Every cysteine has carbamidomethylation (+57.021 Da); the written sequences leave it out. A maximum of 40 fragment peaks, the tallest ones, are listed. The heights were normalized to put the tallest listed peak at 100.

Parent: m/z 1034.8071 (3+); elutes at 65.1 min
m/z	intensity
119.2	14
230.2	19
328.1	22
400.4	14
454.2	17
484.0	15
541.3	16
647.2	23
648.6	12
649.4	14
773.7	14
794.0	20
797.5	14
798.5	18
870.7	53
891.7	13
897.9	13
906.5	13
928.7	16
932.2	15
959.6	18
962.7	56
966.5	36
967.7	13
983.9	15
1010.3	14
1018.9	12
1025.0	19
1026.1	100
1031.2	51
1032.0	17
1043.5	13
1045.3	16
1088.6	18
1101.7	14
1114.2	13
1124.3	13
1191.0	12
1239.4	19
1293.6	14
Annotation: y10 (1101.7), y20^2+ (1031.2), b7 or b16-17^2+ (870.7)
Call: MDREPQITADSALVNDASSTGFSQGYEGR [60%]

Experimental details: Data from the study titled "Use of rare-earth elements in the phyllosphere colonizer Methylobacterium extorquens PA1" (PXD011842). The sample material stems from Methylorubrum extorquens PA1. Proteins were digested with trypsin. MS instrument: Orbitrap Fusion | fragmentation: HCD. The fragment scans are low resolution (about ±0.5 m/z).